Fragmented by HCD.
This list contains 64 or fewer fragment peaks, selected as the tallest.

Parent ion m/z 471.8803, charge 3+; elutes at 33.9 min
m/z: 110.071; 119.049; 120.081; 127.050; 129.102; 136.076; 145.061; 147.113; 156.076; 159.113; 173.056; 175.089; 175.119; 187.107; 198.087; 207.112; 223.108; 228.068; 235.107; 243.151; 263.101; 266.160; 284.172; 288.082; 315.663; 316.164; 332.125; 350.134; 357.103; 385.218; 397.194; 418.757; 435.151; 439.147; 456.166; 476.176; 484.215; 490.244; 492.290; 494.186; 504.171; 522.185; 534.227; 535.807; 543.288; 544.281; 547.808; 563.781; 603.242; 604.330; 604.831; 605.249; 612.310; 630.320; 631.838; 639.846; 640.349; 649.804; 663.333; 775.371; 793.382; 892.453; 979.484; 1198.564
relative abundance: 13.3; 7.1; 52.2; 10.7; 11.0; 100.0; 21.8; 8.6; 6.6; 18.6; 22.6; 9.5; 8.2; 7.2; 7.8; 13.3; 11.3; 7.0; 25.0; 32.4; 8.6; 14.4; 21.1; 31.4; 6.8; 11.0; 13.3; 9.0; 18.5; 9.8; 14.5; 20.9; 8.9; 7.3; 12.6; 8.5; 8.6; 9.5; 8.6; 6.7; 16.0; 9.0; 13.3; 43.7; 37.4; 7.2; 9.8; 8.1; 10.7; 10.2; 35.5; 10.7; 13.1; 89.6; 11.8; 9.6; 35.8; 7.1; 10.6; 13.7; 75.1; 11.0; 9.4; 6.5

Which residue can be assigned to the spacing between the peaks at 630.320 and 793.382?
Difference 163.062, in line with tyrosine (Y) (residue mass 163.063).

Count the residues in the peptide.
Length: 13 residues.

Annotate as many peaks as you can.
110.07: imm(H)
120.08: imm(F)
129.10: y1-H2O
136.08: imm(Y)
145.06: a2
147.11: y1
159.11: internal-SV-CO
173.06: b2
187.11: internal-SV
207.11: internal-FS-CO
235.11: internal-FS
263.10: internal-DF
266.16: y2-H2O
284.17: y2
288.08: b3
315.66: y6(2+)
332.13: internal-DFS-H2O
350.13: internal-DFS
385.22: y3
397.19: y7(2+)
435.15: b4
490.24: y9(2+)
494.19: a5
504.17: b5-H2O
522.19: b5
543.29: y5
563.78: y10(2+)
603.24: b6-H2O
612.31: y6-H2O
630.32: y6
649.80: y12(2+)
775.37: y7-H2O
793.38: y7
892.45: y8
979.48: y9

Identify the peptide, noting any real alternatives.
N[Deamidated]GDFSVYSASTHK
Est. probability: 99%
Alternative assignments: none in contention

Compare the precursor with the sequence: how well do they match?
Calc. m/z 471.8809, error -1.2 ppm.

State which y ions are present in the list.
y1, y2, y3, y5, y6, y7, y8, y9, y10 and y12.